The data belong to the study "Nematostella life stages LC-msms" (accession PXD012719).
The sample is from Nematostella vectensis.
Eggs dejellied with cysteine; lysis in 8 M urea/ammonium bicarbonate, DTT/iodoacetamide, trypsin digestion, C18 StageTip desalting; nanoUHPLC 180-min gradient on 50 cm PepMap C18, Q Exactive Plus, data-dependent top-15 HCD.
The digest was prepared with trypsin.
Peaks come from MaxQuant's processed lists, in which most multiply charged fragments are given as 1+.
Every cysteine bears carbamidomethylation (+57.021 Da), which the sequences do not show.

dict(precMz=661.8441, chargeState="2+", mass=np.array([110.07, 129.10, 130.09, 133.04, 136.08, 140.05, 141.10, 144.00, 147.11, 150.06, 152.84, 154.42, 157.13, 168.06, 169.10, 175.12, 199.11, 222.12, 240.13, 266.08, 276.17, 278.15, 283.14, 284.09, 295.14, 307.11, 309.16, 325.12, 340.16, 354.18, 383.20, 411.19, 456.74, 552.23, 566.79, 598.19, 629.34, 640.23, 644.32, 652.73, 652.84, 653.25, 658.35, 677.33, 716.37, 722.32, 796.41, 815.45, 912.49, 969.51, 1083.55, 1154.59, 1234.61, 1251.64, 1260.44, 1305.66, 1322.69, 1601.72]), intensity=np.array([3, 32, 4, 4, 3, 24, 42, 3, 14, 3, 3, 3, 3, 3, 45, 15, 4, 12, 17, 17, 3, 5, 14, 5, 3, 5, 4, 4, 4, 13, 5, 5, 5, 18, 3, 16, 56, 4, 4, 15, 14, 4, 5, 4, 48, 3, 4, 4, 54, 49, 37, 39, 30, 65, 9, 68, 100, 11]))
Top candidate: APANGPVSPQQTR (99%)
Molecular formula: C55H91N19O19
Error: -0.2 ppm
Bonds covered: 9 of 12
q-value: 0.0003
Protein's organism: Nematostella vectensis
Residues the ladder does not order: P6-V7, P9-Q11
Peak identities: 175.12 y1, 276.17 y2, 629.34 y5, 716.37 y6, 912.49 y8, 969.51 y9, 1083.55 y10, 1154.59 y11, 1251.64 y12, 169.10 b2, 240.13 b3, 354.18 b4, 411.19 b5, 1234.61 y12-NH3, 222.12 b3-H2O, 677.33 b8-NH3, 141.10 a2, 383.20 a5, 652.84 prec-H2O²⁺, 1322.69 prec, 283.14 internal PAN, 340.16 internal PANG